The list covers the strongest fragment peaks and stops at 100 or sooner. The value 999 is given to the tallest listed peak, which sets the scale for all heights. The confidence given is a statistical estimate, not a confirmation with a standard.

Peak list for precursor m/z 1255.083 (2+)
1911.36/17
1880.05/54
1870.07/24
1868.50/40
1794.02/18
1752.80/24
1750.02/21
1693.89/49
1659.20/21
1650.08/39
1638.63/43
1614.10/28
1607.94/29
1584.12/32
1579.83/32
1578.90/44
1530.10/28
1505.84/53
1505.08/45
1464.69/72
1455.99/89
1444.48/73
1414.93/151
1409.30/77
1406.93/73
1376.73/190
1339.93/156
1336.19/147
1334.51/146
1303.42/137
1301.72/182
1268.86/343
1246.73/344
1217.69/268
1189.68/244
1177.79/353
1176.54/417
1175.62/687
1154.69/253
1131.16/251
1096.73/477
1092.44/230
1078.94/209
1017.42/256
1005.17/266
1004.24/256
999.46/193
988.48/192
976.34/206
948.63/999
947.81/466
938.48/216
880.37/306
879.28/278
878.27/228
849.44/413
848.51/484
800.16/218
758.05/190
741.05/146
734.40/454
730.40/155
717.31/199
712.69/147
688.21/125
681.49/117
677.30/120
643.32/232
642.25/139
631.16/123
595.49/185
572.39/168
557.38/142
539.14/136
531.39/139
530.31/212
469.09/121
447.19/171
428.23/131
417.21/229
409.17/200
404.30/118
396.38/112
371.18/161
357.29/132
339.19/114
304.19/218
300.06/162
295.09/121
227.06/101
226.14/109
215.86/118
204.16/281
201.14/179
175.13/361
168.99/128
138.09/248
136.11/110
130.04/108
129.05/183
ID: TTDPSQSSQNSSNPMVNGFLLER (confidence 0.99)
Calculated monoisotopic mass: 2508.1551 Da
Matched intensity: 24%
Bonds covered: 11 of 22
Protein match: Granule associated Rac and RHOG effector 1 (Garre1, Q8C5X1)
Protein's organism: Mus musculus
Measured neutral mass: 2508.151 Da
Residues the ladder does not order: T1-D3, P4-Q6, S8-S11, S12-N13, P14-V16, E22-R23
Peaks accounted for: 175.13 y1 or a2; 300.06 b3-H2O; 304.19 y2; 417.21 y3; 530.31 y4; 677.30 y5; 717.31 b7; 734.40 y6; 848.51 y7; 1096.73 y20^2; 1175.62 y10; 1176.54 y10 iso1; 1334.51 b13; 1376.73 y12; 1880.05 y17

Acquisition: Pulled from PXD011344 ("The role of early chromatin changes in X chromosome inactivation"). Sample source (organism): Mus musculus. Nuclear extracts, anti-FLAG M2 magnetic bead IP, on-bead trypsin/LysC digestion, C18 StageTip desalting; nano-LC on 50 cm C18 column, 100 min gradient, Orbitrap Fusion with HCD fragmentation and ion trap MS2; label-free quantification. The sample: strain: TX1072 female embryonic stem cell line or derived clone; material: embryonic stem cell nuclear extract; extract: anti-FLAG immunoprecipitation, on-bead digest. For digestion, trypsin was used. Acquisition details: instrument Orbitrap Fusion, fragmentation HCD. Low-resolution MS/MS; allow 0.5 m/z on fragment masses.